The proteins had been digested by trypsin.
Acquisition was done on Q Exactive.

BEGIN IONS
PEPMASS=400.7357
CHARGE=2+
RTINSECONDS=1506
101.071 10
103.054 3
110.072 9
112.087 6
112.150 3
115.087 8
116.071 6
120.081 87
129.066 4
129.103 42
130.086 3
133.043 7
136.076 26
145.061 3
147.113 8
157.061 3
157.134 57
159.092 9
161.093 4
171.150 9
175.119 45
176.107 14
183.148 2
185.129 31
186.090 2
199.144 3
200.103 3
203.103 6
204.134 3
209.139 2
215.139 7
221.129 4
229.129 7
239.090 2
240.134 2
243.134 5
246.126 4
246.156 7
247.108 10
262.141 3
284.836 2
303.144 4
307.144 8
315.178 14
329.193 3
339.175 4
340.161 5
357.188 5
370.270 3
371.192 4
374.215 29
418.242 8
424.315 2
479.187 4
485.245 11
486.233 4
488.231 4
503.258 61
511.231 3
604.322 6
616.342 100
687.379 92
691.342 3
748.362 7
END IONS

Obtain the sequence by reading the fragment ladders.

The 2+ precursor at m/z 400.7357 corresponds to a neutral mass of 799.457 Da.

y fragments, read from the C-terminus, starting with one water and one proton (19.018):
y1 175.119: +156.101 = R
y2 246.156: +71.037 = A
y3 374.215: +128.059 = Q
y4 503.258: +129.043 = E
y5 616.342: +113.084 = L/I
y6 687.379: +71.037 = A
What remains between the final y ion and the whole peptide (MH+)? 113.09 = L/I

The peptide comes out as LALEQAR, calculated mass 799.455 Da. The steps do not tell L from I, so the letters chosen there are not shown by the ladders.

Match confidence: near certain, 99%
Peak assignments: 175.119 (y1), 246.156 (y2), 374.215 (y3), 503.258 (y4), 616.342 (y5), 687.379 (y6), 185.129 (b2), 229.129 (y2-NH3), 357.188 (y3-NH3), 485.245 (y4-H2O), 486.233 (y4-NH3), 157.134 (a2), 200.103 (int. QA), 215.139 (int. LE-CO), 243.134 (int. LE), 371.192 (int. LEQ), 101.071 (immonium Q), 112.087 (immonium R-NH3)